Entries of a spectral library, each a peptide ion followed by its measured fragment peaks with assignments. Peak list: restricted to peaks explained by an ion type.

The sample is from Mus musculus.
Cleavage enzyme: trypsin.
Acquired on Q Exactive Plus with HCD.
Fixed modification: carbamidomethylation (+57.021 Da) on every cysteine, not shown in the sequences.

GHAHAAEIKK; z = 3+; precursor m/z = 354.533
84.045 : 3% <imm. E-H2O>
84.081 : 77% <imm. K-NH3>
86.097 : 27% <imm. L/I>
101.108 : 2% <imm. K>
102.055 : 12% <imm. E>
110.072 : 54% <imm. H>
129.102 : 100% <y1-H2O>
130.086 : 20% <y1-NH3>
147.113 : 28% <y1>
167.093 : 10% <a2>
195.088 : 19% <b2>
202.096 : 6% <b4 2+>
237.613 : 2% <b5 2+>
266.125 : 14% <b3>
272.125 : 3% <internal AAE>
273.135 : 3% <b6 2+>
275.208 : 10% <y2>
280.141 : 3% <internal AHA>
375.188 : 9% <a4>
388.289 : 6% <y3>
403.184 : 26% <b4>
409.185 : 3% <internal HAAE>
474.221 : 4% <b5>
517.334 : 4% <y4>
545.257 : 2% <b6>
588.372 : 9% <y5>
646.305 : 3% <a7>
659.409 : 4% <y6>
674.295 : 14% <b7>
Match probability: 0.99

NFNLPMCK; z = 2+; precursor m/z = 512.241
84.081 : 14% <imm. K-NH3>
86.097 : 70% <imm. L/I>
87.056 : 18% <a1>
104.053 : 7% <imm. M>
120.081 : 54% <imm. F>
129.102 : 20% <y1-H2O>
130.086 : 8% <y1-NH3>
133.043 : 4% <imm. C(cam)>
147.113 : 12% <y1>
183.149 : 2% <internal LP-CO>
200.139 : 7% <internal NL-CO>
201.106 : 1% <internal PM-CO>
211.145 : 2% <internal LP>
228.134 : 3% <internal NL>
229.099 : 6% <internal PM>
234.123 : 68% <a2>
245.092 : 12% <b2-NH3>
262.118 : 39% <b2>
268.124 : 1% <y4 2+>
289.132 : 7% <y2-H2O>
290.115 : 2% <y2-NH3>
307.143 : 43% <y2>
325.187 : 4% <internal NLP>
359.134 : 7% <b3-NH3>
376.161 : 16% <b3>
389.131 : 18% <internal PMC>
438.182 : 12% <y3>
489.244 : 4% <b4>
517.226 : 5% <y4-H2O>
535.236 : 100% <y4>
648.320 : 15% <y5>
745.336 : 7% <y6-NH3>
762.361 : 22% <y6>
Match probability: 0.99